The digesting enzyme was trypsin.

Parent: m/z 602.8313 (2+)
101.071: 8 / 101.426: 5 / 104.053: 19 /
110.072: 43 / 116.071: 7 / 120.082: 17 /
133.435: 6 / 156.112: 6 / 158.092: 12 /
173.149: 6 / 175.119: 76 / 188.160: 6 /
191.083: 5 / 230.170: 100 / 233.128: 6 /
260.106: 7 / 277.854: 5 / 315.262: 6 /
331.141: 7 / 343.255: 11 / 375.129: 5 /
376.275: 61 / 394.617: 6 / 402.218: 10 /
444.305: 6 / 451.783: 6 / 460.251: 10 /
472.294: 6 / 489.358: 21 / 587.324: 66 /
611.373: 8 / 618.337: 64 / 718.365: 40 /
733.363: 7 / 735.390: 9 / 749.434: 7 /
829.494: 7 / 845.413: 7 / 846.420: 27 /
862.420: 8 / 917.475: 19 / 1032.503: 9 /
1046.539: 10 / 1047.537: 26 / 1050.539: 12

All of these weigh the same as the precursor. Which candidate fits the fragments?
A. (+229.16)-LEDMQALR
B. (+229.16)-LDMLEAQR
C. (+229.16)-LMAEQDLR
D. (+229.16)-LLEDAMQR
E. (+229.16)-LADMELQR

Answer: A
Matched fragment ions of the b and y series: 10 for A, 3 for B, 4 for C, 3 for D and 3 for E.

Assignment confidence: 0.99
Labelled peaks:
101.071 → imm(Q)
104.053 → imm(M)
158.092 → y1-17
175.119 → y1
230.170 → whole tag
260.106 → int. MQ
315.262 → a1
331.141 → int. MQA
343.255 → b1
444.305 → a2
472.294 → b2
587.324 → b3
618.337 → y5
718.365 → b4
733.363 → y6
846.420 → b5
862.420 → y7
917.475 → b6